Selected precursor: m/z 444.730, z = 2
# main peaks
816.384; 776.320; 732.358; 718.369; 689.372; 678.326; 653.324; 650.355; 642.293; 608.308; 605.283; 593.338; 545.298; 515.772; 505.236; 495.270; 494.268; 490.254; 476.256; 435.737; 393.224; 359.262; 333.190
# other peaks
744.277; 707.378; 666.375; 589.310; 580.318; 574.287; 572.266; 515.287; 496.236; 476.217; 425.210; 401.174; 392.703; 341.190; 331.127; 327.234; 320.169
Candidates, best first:
  GVVHTVGGY (very strong, 99%)
Modifications: none
Intensity explained: 25%
Cleavage: one end was not made by the enzyme
Order taken from the database: G1-V2, V3-H4
Annotated peaks: 496.24 = y5 | 732.36 = y7 | 393.22 = b4 | 494.27 = b5 | 593.34 = b6 | 650.36 = b7 | 707.38 = b8 | 476.26 = b5-H2O | 689.37 = b8-H2O

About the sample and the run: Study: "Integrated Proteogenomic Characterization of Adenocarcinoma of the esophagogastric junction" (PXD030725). Taxon: Homo sapiens. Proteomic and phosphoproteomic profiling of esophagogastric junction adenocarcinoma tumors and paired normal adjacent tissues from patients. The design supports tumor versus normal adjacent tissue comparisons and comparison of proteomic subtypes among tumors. Sample details: material: esophagogastric junction tissue. Protease for the digest: trypsin. Instrument | autoflex.